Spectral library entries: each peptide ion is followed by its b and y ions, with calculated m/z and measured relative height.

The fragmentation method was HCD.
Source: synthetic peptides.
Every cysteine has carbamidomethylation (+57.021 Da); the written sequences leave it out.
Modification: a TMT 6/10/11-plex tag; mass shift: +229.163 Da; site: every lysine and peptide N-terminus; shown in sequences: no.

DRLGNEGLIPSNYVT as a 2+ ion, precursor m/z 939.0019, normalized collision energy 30
829.94|999 = b13^2+, 1197.68|899 = b9, 879.47|689 = b14^2+
748.41|679 = b12^2+, 599.34|430 = b9^2+, 680.33|360 = y6
1084.59|160 = b8, 542.80|150 = b8^2+, 691.39|90 = b11^2+
914.49|80 = b6, 345.20|70 = b1, 1495.81|70 = b12
647.87|60 = b10^2+, 793.41|50 = y7, 219.13|40 = y2
906.49|30 = y8, 1381.76|30 = b11, 1532.81|30 = y14
1658.87|30 = b13, 486.26|20 = b7^2+, 501.30|20 = b2
785.45|20 = b5, 971.51|20 = b7

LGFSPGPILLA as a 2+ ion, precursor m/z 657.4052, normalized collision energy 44
788.45|999 = b6, 634.38|589 = b4, 547.34|310 = b3
343.25|120 = b1, 400.28|120 = b2, 203.14|100 = y2
998.59|100 = b8, 885.50|30 = b7, 731.43|20 = b5
1111.67|20 = b9

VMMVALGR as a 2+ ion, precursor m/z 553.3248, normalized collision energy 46
591.32|999 = b3, 175.12|699 = y1, 460.28|679 = b2
690.39|569 = b4, 329.24|450 = b1, 761.43|270 = b5
777.41|220 = y7, 232.14|150 = y2, 416.26|120 = y4
515.33|120 = y5, 345.22|100 = y3, 646.37|90 = y6
874.51|20 = b6

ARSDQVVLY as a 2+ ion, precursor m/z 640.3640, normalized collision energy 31
493.29|999 = b7^2+, 549.83|649 = b8^2+, 443.75|390 = b6^2+
985.56|220 = b7, 330.19|200 = b4^2+, 394.22|150 = b5^2+
886.49|150 = b6, 295.17|120 = y2, 659.37|90 = b4
182.08|60 = y1, 787.43|50 = b5, 1098.65|40 = b8

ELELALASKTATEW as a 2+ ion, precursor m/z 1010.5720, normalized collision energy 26
908.53|999 = b13^2+, 844.01|470 = b12^2+, 793.48|430 = b11^2+
785.46|360 = b5, 601.34|350 = b3, 707.44|310 = b9^2+
898.54|310 = b6, 714.42|290 = b4, 359.21|270 = b1
757.96|250 = b10^2+, 969.58|240 = b7, 1051.56|230 = y7
1122.60|210 = y8, 472.30|160 = b2, 1235.68|110 = y9
964.53|100 = y6, 1306.72|70 = y10, 607.27|60 = y5
1056.61|60 = b8, 1419.80|60 = y11, 1413.87|30 = b9
435.19|20 = y3, 1548.85|20 = y12, 334.14|10 = y2
506.22|10 = y4

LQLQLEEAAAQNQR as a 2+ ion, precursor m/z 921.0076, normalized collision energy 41
471.31|999 = b2, 343.25|809 = b1, 712.46|569 = b4
175.12|370 = y1, 584.40|350 = b3, 758.39|270 = y7
825.54|180 = b5, 887.43|170 = y8, 954.58|170 = b6
1083.62|140 = b7, 303.18|120 = y2, 1129.56|120 = y10
616.32|100 = y5, 687.35|100 = y6, 1016.48|100 = y9
417.22|90 = y3, 1370.70|90 = y12, 1154.66|80 = b8
1257.62|70 = y11, 545.28|60 = y4, 1498.76|50 = y13
1225.70|40 = b9, 1296.74|20 = b10

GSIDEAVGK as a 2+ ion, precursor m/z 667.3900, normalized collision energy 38
602.33|999 = b4, 433.30|779 = y2, 732.45|619 = y5
802.41|559 = b6, 731.38|509 = b5, 376.28|440 = y1
901.48|420 = b7, 374.22|350 = b2, 532.37|340 = y3
603.40|290 = y4, 847.47|280 = y6, 487.31|260 = b3
287.19|160 = b1, 958.50|130 = b8, 1047.59|120 = y8
960.56|90 = y7

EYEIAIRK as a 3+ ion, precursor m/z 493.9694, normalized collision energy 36
651.32|999 = b3, 415.29|629 = y5^2+, 764.40|380 = b4
376.28|370 = y1, 835.44|350 = b5, 561.35|310 = y7^2+
522.28|260 = b2, 359.21|190 = b1, 552.82|100 = b7^2+
948.52|60 = b6, 358.75|50 = y4^2+, 479.82|40 = y6^2+
716.50|40 = y4, 266.69|30 = y2^2+, 323.23|30 = y3^2+
1121.69|30 = y7, 532.38|20 = y2, 829.58|20 = y5
958.62|20 = y6, 645.46|10 = y3, 1104.63|10 = b7